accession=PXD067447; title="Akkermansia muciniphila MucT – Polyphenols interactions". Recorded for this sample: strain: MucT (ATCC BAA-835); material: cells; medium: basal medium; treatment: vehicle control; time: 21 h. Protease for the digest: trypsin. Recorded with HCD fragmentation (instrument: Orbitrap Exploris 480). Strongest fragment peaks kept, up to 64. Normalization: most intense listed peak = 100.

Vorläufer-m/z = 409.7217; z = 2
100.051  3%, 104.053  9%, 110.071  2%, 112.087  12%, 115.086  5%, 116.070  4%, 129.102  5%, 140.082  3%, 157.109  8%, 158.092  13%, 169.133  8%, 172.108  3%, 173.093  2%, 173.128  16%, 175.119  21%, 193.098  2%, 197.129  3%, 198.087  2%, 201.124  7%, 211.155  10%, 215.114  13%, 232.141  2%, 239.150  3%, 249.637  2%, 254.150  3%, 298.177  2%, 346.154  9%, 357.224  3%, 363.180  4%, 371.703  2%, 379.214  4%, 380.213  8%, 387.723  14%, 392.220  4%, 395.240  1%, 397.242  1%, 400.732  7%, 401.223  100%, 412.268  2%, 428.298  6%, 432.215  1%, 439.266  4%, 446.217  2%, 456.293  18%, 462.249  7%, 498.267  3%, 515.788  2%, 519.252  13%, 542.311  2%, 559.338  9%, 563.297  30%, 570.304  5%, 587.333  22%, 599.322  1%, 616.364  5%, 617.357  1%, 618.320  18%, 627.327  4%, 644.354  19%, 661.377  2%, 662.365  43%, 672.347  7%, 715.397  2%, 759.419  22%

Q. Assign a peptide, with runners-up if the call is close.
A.
- SLVSQER	95%

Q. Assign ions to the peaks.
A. imm(R-NH3) = 112.087, y1-H2O = 157.109, y1-NH3 = 158.092, a2 = 173.128, y1 = 175.119, b2 = 201.124, y3 = 432.215, y4 = 519.252, y5 = 618.320
Probable second peptide in the scan: RVTVMGR (2+, m/z 409.74): y2 = 232.141, b3 = 357.224, y3 = 363.180, b4 = 456.293, y4 = 462.249, y5 = 563.297, b5 = 587.333, b6 = 644.354, y6 = 662.365